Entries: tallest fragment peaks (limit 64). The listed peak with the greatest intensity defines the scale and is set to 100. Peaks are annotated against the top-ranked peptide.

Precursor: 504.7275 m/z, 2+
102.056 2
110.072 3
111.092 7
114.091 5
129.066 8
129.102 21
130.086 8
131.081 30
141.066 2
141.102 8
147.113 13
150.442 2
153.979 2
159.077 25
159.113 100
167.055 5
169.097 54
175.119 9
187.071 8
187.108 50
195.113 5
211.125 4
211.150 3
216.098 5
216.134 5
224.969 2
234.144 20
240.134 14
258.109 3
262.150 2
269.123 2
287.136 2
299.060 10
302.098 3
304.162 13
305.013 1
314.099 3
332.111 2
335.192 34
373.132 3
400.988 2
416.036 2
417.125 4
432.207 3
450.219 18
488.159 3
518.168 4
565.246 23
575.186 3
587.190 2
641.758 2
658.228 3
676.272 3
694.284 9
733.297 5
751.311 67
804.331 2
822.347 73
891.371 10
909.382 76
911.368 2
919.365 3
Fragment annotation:
- y(1), 147.113
- y(2), 234.144
- y(3), 335.192
- y(4), 450.219
- y(5), 565.246
- y(6), 694.284
- y(7), 751.311
- y(8), 822.347
- y(9), 909.382
- b(2), 187.108
- y(1)-H2O, 129.102
- y(1)-NH3, 130.086
- y(2)-H2O, 216.134
- y(4)-H2O, 432.207
- y(6)-H2O, 676.272
- y(7)-H2O, 733.297
- y(8)-H2O, 804.331
- y(9)-H2O, 891.371
- b(2)-H2O, 169.097
- b(3)-H2O, 240.134
- a(2), 159.113
- int. AG, 129.066
- int. SA-CO, 131.081
- int. SA-H2O, 141.066
- int. SA, 159.077
- int. GE, 187.071
- int. SAG, 216.098
- int. AGE, 258.109
- int. GED, 302.098
- int. DDT-H2O, 314.099
- int. DDT, 332.111
- int. GEDD, 417.125
- immonium E, 102.056
Interpretation: VSAGEDDTSK
Est. probability: 0.99
Chemical formula: C39H65N11O20 | Precursor mass error: -0.3 ppm | Matched intensity: 87% | Neutral mass: 1007.440 Da

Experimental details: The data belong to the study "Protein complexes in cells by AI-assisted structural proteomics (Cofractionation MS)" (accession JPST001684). The sample originates from Bacillus subtilis subsp. subtilis str. 168. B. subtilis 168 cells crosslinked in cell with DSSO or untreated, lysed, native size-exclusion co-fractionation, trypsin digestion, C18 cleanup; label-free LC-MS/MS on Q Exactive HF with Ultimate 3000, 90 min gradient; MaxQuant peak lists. Digested with trypsin.